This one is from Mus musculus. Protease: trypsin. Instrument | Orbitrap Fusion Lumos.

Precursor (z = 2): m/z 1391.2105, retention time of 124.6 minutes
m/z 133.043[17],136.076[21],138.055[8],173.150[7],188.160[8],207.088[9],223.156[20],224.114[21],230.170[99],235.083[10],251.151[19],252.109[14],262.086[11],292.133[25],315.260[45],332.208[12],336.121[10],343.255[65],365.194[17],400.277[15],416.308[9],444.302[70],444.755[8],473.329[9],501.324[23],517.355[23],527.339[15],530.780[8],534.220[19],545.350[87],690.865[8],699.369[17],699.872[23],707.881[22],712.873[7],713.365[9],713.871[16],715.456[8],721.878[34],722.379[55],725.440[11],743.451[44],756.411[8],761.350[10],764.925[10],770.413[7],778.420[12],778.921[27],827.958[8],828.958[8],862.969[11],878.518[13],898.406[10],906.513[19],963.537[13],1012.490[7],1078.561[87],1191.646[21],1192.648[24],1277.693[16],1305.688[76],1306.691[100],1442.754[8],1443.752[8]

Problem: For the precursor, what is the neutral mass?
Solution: Take the m/z, subtract 1.00728, multiply what remains by 2, and you get 2780.406 Da.

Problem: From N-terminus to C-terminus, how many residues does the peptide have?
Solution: Length: 24 residues.

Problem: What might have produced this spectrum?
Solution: [+229.1629]-LTTPTYGDLNHLVSATMSGVTTC[+57.0215]L (99%)

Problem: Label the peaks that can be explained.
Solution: 292.133 y2 | 343.255 b1 | 444.302 b2 | 545.350 b3 | 743.451 b5 | 906.513 b6 | 963.537 b7 | 1078.561 b8 | 1191.646 b9 | 1305.688 b10 | 1442.754 b11 | 778.420 b12++ | 827.958 b13++ | 527.339 b3-H2O | 725.440 b5-H2O | 315.260 a1 | 416.308 a2 | 517.355 a3 | 715.456 a5 | 878.518 a6 | 1277.693 a10 | 223.156 int(HL-CO) | 224.114 int(NH-CO) | 251.151 int(HL) | 252.109 int(NH) | 262.086 int(TC[+57.0215]) | 336.121 int(YGD) | 365.194 int(LNH) | 534.220 int(PTYGD) | 133.043 imm C(cam) | 136.076 imm Y | 230.170 intact tag | 1192.648 b9 isotope | 1306.691 b10 isotope | 1443.752 b11 isotope

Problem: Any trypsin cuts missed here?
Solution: The peptide contains none.

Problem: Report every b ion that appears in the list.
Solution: b1, b2, b3, b5, b6, b7, b8, b9, b10, b11, b12 and b13.